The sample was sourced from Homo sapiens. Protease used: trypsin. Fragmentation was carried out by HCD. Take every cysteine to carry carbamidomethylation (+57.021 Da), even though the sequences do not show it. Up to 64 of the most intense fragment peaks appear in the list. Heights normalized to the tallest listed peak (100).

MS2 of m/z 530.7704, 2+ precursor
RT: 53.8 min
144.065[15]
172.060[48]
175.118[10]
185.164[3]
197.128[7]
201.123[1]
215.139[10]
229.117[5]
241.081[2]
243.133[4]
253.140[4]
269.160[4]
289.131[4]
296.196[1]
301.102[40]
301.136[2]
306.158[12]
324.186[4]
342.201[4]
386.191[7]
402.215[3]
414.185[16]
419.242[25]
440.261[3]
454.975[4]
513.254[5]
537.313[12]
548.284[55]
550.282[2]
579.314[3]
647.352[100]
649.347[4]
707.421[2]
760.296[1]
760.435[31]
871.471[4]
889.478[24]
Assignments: y1 +R at 175.118 | y2 +M at 306.158 | y3 +L at 419.242 | y4 +E at 548.284 | y5 +V at 647.352 | y6 +I at 760.435 | y7 +E at 889.478 | b1 +(ac)-E at 172.060 | b2 +E at 301.102 | b3 +I at 414.185 | b4 +V at 513.254 | y2-NH3 at 289.131 | y3-NH3 at 402.215 | y7-H2O at 871.471 | a1 at 144.065 | a3 at 386.191 | int. VE-CO at 201.123 | int. EI-CO at 215.139 | int. VE at 229.117 | int. EI at 243.133 | int. EIV at 342.201
ID: (ac)-EEIVELMR
Match confidence: 0.99
Could also be: -
Modifications: acetylation on the N-terminus | Molecular formula: C45H77N11O16S | Monoisotopic mass: 1059.5270 Da | Precursor mass error: -0.8 ppm | Matched intensity: 88% | Stretches of unproven order: none